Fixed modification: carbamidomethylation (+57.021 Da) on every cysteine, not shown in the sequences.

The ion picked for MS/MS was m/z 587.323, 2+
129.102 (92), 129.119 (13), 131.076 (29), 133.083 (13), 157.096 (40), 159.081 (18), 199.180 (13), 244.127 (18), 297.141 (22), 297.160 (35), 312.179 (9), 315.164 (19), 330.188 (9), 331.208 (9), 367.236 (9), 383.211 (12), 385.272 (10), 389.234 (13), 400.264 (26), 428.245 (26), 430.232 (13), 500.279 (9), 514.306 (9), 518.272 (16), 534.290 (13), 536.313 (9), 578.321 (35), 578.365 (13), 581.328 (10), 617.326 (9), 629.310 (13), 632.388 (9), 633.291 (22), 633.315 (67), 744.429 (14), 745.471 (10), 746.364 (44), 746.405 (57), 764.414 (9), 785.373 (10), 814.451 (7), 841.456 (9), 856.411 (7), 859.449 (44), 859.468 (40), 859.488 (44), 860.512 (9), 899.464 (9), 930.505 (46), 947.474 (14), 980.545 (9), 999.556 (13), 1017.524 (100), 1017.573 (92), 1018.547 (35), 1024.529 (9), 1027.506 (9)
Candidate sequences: {"GVSALLDELEK": 0.99}
Modified residues: none
Theoretical neutral mass: 1172.6289 Da
Cleavages seen: 8 of 10
Residues whose order the peaks leave open: G1-V2, L9-E10
Annotated peaks:
ion	m/z
y3	389.234
y4	518.272
y5	633.315
y6	746.405
y7	859.468
y7²⁺	430.232
y8	930.505
y9	1017.524
b2	157.096
b3	244.127
b4	315.164
b5	428.245
b8	785.373
b10	1027.506
y4-H2O	500.279
y7-H2O	841.456
y9-H2O	999.556
b4-H2O	297.160
a2	129.102
p-H2O²⁺	578.321

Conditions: The sample was obtained from Opisthorchis viverrini. The study characterises the proteome of purified 120k extracellular vesicles secreted by adult Opisthorchis viverrini liver flukes. The vesicles were split by sequential extraction into surface peptides released by trypsin shaving, intravesicular cargo proteins and membrane proteins. Cargo and membrane proteins were each run on a gel and cut into five slices. Digest: trypsin. The instrument in this experiment was TripleTOF 6600.